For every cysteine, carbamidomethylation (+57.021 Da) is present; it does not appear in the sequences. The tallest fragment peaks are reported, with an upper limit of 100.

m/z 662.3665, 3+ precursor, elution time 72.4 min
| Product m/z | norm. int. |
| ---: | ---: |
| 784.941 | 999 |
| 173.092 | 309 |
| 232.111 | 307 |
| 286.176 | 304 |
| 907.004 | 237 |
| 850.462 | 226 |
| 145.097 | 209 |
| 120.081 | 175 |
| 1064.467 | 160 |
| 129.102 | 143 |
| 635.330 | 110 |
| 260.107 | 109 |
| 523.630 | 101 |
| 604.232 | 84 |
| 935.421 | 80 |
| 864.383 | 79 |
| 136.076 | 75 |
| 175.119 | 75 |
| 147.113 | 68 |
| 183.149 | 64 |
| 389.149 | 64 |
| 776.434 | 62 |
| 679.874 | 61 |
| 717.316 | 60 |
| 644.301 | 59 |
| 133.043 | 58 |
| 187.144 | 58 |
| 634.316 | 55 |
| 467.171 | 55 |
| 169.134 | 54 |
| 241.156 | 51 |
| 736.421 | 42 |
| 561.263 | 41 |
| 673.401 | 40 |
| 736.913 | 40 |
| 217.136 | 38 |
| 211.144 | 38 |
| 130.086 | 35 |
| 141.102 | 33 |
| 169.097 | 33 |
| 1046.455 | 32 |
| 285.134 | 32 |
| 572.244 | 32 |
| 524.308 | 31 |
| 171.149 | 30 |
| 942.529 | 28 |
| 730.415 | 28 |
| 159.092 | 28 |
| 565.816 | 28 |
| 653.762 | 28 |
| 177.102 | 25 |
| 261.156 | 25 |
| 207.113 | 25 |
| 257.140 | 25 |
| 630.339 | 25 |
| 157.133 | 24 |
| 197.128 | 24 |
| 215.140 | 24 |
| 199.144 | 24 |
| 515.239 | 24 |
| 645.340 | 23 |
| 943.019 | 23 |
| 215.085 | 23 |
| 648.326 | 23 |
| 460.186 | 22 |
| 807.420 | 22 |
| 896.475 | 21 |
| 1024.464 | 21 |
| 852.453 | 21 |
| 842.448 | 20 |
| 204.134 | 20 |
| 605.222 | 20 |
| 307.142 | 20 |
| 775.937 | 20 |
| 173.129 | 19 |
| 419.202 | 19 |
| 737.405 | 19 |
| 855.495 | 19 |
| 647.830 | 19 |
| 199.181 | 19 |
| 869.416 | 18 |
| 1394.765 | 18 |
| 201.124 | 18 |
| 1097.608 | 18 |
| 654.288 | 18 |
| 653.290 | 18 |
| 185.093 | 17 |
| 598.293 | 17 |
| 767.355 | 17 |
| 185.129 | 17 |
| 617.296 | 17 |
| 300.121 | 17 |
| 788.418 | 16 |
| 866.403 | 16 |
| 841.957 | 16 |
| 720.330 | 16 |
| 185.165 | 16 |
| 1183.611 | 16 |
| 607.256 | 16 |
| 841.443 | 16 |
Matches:
  TALMPIVESVRDKLQER - 99%
Mods: none
Elemental formula: C85H149N25O27S
Monoisotopic mass: 1984.0775 Da
Matched intensity: 45%
Protein: Apolipoprotein A-I (LOC127362115, A0A8P4GDQ8)
Protein's organism: Dicentrarchus labrax
Residues the ladder does not order: S9-D12, K13-E16
Annotated peaks:
a2	145.097
internal-AL-CO	157.133
b2	173.092
y1	175.119
internal-PI-CO	183.149
internal-AL	185.129
internal-PI	211.144
b3	286.176
y9 2+	565.816
y10 2+	630.339
y5	673.401
y11 2+	679.874
y12 2+	736.421
y13-H2O 2+	775.937
y13-NH3 2+	776.434
y13 2+	784.941
y14 2+	850.462
y15 2+	907.004
y16 2+	942.529

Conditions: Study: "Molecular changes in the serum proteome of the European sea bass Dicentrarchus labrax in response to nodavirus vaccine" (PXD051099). The sample derives from Dicentrarchus labrax. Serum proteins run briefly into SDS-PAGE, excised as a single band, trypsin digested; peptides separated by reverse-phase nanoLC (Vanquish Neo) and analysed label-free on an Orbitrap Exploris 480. The sample: material: blood serum. Digestion: trypsin. Data were collected on Orbitrap Exploris 480.